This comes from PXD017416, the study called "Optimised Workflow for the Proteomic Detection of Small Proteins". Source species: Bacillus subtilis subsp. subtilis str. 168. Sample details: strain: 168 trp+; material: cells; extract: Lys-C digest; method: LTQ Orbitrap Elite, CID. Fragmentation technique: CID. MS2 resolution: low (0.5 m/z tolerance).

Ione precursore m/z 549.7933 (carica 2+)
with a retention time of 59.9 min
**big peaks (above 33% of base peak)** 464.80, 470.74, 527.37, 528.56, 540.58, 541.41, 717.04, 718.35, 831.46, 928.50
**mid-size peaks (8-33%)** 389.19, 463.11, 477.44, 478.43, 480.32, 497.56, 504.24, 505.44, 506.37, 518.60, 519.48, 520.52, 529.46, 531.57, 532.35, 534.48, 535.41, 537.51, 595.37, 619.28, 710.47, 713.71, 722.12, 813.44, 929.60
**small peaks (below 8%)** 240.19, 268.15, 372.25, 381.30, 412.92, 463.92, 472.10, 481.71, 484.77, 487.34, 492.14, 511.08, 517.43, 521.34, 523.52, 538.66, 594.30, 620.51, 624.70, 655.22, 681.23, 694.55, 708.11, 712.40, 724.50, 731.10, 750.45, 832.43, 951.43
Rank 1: [Carbamidomethyl]-LPLVDDQNK (prob. 75%)
Precursor neutral mass: 1097.572 Da
Labelled peaks: {"389.19": "y3 +QNK", "504.24": "y4 +D", "619.28": "y5 +D", "718.35": "y6 +V", "831.46": "y7 +L", "928.50": "y8 +P", "464.80": "y8^2", "268.15": "b2 +[Carbamidomethyl]-LP", "381.30": "b3 +L", "480.32": "b4 +V", "595.37": "b5 +D", "710.47": "b6 +D", "372.25": "y3-NH3", "813.44": "y7-H2O", "240.19": "a2", "540.58": "precursor-H2O^2", "832.43": "y7 iso1", "929.60": "y8 iso1"}